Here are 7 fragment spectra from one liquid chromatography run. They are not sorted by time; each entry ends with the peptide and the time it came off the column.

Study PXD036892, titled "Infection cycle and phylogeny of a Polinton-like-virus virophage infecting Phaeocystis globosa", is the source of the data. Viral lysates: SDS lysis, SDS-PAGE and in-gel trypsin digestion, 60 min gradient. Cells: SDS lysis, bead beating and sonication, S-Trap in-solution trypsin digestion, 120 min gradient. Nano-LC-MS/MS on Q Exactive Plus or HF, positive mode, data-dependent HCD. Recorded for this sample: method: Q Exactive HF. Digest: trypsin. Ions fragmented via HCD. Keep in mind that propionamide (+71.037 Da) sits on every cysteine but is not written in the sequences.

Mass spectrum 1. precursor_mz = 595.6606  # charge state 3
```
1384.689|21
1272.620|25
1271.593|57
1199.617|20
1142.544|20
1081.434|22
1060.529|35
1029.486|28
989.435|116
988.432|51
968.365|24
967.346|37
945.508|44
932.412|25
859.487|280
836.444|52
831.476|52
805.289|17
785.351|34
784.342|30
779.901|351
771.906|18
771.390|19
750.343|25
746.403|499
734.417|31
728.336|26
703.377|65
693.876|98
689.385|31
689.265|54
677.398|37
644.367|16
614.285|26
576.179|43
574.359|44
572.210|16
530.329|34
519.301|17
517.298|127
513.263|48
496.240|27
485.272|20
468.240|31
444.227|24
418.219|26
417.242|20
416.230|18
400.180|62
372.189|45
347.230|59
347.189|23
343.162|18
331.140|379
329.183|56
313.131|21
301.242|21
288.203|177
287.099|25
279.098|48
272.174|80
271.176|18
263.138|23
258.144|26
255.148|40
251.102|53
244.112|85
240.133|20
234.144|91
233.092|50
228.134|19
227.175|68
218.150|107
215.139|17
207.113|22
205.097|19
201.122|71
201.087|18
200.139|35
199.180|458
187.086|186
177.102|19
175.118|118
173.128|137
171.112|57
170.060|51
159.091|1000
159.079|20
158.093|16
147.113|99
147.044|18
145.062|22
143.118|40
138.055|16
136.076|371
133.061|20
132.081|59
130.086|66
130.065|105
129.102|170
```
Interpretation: LIGDAVRDNPGFIELR
Confidence: high, 99%
Fragment ions:
y1+: 175.118
y2+: 288.203
y3+: 417.242
y4+: 530.329
y5+: 677.398
y6+: 734.417
y7+: 831.476
y8+: 945.508
y9+: 1060.529
y12++: 693.876
y14++: 779.901
y15++: 836.444
b2+: 227.175
y1-NH3+: 158.093
y2-NH3+: 271.176
y10-NH3+: 1199.617
y14-NH3++: 771.390
a2+: 199.180
internal-GDAV: 343.162
Retention time: 95.3 min

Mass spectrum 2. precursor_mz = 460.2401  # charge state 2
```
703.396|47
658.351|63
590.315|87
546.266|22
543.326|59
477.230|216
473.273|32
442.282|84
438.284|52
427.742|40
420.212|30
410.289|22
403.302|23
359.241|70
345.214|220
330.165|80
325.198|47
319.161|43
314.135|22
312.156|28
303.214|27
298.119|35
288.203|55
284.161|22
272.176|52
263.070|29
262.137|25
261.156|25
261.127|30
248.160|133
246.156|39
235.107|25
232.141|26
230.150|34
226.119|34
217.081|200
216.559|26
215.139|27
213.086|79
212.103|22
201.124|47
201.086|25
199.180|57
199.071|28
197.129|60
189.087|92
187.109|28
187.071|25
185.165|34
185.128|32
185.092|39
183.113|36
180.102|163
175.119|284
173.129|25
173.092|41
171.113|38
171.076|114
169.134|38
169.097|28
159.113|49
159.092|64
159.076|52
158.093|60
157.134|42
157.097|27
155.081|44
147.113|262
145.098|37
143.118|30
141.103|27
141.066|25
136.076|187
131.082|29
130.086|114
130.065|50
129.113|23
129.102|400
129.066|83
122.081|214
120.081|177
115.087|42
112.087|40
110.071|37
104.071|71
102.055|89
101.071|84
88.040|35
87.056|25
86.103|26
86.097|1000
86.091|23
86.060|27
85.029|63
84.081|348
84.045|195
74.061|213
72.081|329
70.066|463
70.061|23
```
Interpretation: TDLIGTGDK
Confidence: high, 99%
Fragment ions:
y1+: 147.113
y2+: 262.137
y3+: 319.161
y4+: 420.212
y5+: 477.230
y6+: 590.315
y7+: 703.396
b2+: 217.081
b3+: 330.165
y1-H2O+: 129.102
y1-NH3+: 130.086
b2-H2O+: 199.071
b3-H2O+: 312.156
a1+: 74.061
a2+: 189.087
imm. K-NH3: 84.081
imm. L/I: 86.097
imm. D: 88.040
Retention time: 25.6 min

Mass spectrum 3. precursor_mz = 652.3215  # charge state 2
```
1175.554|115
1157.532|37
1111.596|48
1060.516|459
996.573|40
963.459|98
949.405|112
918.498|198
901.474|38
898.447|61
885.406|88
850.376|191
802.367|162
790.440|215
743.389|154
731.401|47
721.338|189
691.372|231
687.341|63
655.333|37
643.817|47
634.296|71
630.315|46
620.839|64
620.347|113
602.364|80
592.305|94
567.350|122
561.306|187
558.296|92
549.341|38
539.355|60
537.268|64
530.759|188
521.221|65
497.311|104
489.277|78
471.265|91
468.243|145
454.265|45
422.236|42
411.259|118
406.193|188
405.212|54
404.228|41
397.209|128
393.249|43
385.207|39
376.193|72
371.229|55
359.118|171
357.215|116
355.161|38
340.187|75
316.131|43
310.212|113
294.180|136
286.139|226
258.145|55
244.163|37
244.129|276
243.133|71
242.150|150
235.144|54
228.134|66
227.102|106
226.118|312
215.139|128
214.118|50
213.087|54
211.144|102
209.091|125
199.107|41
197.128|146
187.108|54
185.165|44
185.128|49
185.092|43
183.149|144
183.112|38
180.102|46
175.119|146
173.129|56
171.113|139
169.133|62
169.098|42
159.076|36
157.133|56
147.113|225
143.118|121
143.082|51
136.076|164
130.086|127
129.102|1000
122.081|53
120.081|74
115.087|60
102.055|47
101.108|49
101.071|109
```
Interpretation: KDPLESIDSGDK
Confidence: high, 99%
Fragment ions:
y1+: 147.113
y4+: 406.193
y5+: 521.221
y6+: 634.296
y7+: 721.338
y8+: 850.376
y9+: 963.459
y10+: 1060.516
y10++: 530.759
y11+: 1175.554
b2+: 244.129
b4+: 454.265
b8+: 898.447
b11+: 1157.532
y1-H2O+: 129.102
y1-NH3+: 130.086
b2-H2O+: 226.118
b2-NH3+: 227.102
a1+: 101.108
precursor-NH3++: 643.817
internal-PLE: 340.187
internal-PLESID: 655.333
imm. E: 102.055
Retention time: 39.7 min

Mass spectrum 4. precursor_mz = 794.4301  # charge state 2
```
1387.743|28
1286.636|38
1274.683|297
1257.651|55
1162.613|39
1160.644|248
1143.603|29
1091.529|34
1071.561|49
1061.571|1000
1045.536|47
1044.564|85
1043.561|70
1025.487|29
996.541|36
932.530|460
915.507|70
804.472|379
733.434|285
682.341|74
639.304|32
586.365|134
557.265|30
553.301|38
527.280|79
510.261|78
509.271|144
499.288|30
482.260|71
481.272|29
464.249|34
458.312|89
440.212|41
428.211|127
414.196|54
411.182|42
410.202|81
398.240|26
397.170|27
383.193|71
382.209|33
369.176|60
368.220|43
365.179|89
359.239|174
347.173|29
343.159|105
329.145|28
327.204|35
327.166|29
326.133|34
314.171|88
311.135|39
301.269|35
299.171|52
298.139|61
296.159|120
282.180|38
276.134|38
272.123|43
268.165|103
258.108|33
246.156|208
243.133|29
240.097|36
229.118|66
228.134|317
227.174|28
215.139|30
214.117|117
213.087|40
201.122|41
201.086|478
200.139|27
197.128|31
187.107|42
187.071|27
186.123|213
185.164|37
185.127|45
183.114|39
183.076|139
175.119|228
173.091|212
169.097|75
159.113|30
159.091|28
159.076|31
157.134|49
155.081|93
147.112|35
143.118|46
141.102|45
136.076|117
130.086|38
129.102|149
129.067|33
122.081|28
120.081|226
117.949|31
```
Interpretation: EAINVEQAFQVIAR
Confidence: high, 99%
Fragment ions:
y1+: 175.119
y2+: 246.156
y3+: 359.239
y4+: 458.312
y5+: 586.365
y6+: 733.434
y7+: 804.472
y8+: 932.530
y9+: 1061.571
y10+: 1160.644
y11+: 1274.683
b2+: 201.086
b3+: 314.171
b4+: 428.211
b5+: 527.280
y8-NH3+: 915.507
y9-H2O+: 1043.561
y10-NH3+: 1143.603
y11-NH3+: 1257.651
b2-H2O+: 183.076
b3-H2O+: 296.159
b4-H2O+: 410.202
b4-NH3+: 411.182
b5-H2O+: 509.271
a2+: 173.091
a5+: 499.288
internal-AI-CO: 157.134
internal-AI: 185.127
internal-NV-CO: 186.123
internal-IN-CO: 200.139
internal-VE-CO: 201.122
internal-NV: 214.117
internal-IN: 228.134
internal-VE: 229.118
internal-EQ-H2O: 240.097
internal-EQ: 258.108
internal-FQ: 276.134
internal-AIN: 299.171
internal-EQA-H2O: 311.135
internal-INV: 327.204
internal-EQA: 329.145
internal-NVE: 343.159
internal-QAF: 347.173
internal-AINV: 398.240
imm. F: 120.081
y9-H2O+ isotope: 1044.564
Retention time: 130.2 min

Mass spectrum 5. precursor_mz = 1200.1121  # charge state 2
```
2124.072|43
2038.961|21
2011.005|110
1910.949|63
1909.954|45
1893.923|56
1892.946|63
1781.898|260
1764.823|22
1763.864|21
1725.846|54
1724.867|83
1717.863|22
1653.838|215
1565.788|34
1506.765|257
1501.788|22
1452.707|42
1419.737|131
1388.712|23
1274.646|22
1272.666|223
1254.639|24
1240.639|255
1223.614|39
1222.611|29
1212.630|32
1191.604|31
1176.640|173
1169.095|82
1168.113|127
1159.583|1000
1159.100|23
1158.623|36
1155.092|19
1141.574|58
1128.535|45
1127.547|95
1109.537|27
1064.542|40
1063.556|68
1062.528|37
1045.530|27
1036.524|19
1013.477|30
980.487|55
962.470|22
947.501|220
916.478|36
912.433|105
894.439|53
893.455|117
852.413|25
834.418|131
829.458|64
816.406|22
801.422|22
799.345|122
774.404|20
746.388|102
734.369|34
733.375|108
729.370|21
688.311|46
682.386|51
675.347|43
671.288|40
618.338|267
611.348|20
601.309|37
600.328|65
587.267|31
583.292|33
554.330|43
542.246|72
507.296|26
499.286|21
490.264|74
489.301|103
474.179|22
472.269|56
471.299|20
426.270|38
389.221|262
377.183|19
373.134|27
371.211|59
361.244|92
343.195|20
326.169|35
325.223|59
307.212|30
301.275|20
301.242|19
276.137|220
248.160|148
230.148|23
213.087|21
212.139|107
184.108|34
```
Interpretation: M[+15.9949]KLTQGAFSFLPDLTDEQITK
Confidence: high, 99%
Fragment ions:
y2+: 248.160
y3+: 361.244
y4+: 489.301
y6+: 733.375
y7+: 834.418
y8+: 947.501
y9+: 1062.528
y10+: 1159.583
y11+: 1272.666
y12+: 1419.737
y13+: 1506.765
y14+: 1653.838
y15+: 1724.867
y17+: 1909.954
y18+: 2011.005
y19+: 2124.072
b2+: 276.137
b3+: 389.221
b4+: 490.264
b6+: 675.347
b7+: 746.388
b8+: 893.455
b9+: 980.487
b10+: 1127.547
b11+: 1240.639
b13+: 1452.707
b14+: 1565.788
b16+: 1781.898
b18+: 2038.961
y2-H2O+: 230.148
y4-H2O+: 471.299
y4-NH3+: 472.269
y7-H2O+: 816.406
y10-H2O+: 1141.574
y11-H2O+: 1254.639
b2-CH4SO+: 212.139
b3-CH4SO+: 325.223
b3-H2O+: 371.211
b4-CH4SO+: 426.270
b5-CH4SO+: 554.330
b5-NH3+: 601.309
b6-CH4SO+: 611.348
b7-CH4SO+: 682.386
b8-CH4SO+: 829.458
b9-H2O+: 962.470
b10-CH4SO+: 1063.556
b10-H2O+: 1109.537
b11-CH4SO+: 1176.640
b11-H2O+: 1222.611
b11-NH3+: 1223.614
b13-CH4SO+: 1388.712
b14-H2O++: 774.404
b16-H2O+: 1763.864
b16-NH3+: 1764.823
precursor-CH4SO++: 1168.113
precursor-NH3++: 1191.604
internal-PD: 213.087
internal-LPD: 326.169
internal-LTQ: 343.195
internal-DEQ: 373.134
internal-TDEQ: 474.179
internal-PDLTD: 542.246
internal-PDLTDE: 671.288
y17+ isotope: 1910.949
Retention time: 129.6 min

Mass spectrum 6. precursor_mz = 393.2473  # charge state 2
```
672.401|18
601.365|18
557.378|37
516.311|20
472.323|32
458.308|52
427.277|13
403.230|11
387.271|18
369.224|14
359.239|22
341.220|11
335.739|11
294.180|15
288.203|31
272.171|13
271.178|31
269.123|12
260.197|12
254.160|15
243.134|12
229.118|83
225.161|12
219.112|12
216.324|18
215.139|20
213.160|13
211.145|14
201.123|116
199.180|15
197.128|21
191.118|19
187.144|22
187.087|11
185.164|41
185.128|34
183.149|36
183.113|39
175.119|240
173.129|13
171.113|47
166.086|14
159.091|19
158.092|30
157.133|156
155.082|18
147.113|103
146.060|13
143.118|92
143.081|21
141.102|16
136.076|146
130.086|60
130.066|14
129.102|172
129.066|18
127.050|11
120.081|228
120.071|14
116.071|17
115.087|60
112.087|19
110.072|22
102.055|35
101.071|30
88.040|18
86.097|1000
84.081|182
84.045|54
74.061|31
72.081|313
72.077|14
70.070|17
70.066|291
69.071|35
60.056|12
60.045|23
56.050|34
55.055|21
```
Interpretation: LDVGLLR
Confidence: fairly high, 95%
Fragment ions:
y1+: 175.119
y2+: 288.203
y4+: 458.308
y5+: 557.378
y6+: 672.401
b2+: 229.118
y1-NH3+: 158.092
y2-NH3+: 271.178
a2+: 201.123
internal-GL-CO: 143.118
internal-GL: 171.113
imm. V: 72.081
imm. L/I: 86.097
imm. D: 88.040
imm. R-NH3: 112.087
Retention time: 57.2 min

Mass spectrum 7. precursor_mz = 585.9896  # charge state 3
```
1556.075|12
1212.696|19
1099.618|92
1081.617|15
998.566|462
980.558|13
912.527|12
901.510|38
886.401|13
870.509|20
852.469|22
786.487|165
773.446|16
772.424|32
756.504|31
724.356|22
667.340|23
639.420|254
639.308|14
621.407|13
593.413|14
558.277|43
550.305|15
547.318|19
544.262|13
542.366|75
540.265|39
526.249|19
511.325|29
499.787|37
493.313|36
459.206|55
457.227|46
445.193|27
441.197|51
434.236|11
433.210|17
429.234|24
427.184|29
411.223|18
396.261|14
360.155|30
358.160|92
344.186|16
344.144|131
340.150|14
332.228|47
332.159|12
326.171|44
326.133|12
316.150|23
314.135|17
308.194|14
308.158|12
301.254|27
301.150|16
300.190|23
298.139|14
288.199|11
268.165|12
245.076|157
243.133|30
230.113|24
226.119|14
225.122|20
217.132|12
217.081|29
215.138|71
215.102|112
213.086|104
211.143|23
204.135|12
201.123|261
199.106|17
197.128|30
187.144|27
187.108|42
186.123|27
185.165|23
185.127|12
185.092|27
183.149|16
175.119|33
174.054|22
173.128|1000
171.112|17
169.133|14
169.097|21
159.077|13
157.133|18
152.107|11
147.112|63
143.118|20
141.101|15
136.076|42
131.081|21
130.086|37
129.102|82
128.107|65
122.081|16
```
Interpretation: SIVDELTPDFPPIGKK
Confidence: fairly high, 95%
Fragment ions:
y1+: 147.112
y3+: 332.228
y5+: 542.366
y6+: 639.420
y7+: 786.487
y8+: 901.510
y9+: 998.566
y9++: 499.787
y10+: 1099.618
y10++: 550.305
y11+: 1212.696
b2+: 201.123
b3+: 300.190
b5+: 544.262
y1-H2O+: 129.102
y1-NH3+: 130.086
y9-H2O+: 980.558
b5-H2O+: 526.249
a2+: 173.128
internal-IG-CO: 143.118
internal-IG: 171.112
internal-PI-CO: 183.149
internal-PD-CO: 185.092
internal-GK: 186.123
internal-VD-CO: 187.108
internal-LT-CO: 187.144
internal-LT-H2O: 197.128
internal-TP: 199.106
internal-PI: 211.143
internal-PD: 213.086
internal-VD: 215.102
internal-LT: 215.138
internal-DE-CO: 217.081
internal-EL-H2O: 225.122
internal-EL: 243.133
internal-DE: 245.076
internal-PIG: 268.165
internal-PPI: 308.194
internal-TPD: 314.135
internal-VDE-H2O: 326.133
internal-DEL-H2O: 340.150
internal-VDE: 344.144
internal-DEL: 358.160
internal-PDF: 360.155
internal-PIGK: 396.261
internal-IVDE: 457.227
internal-DELT: 459.206
internal-PPIGK: 493.313
internal-PDFPPI: 667.340
Retention time: 114.8 min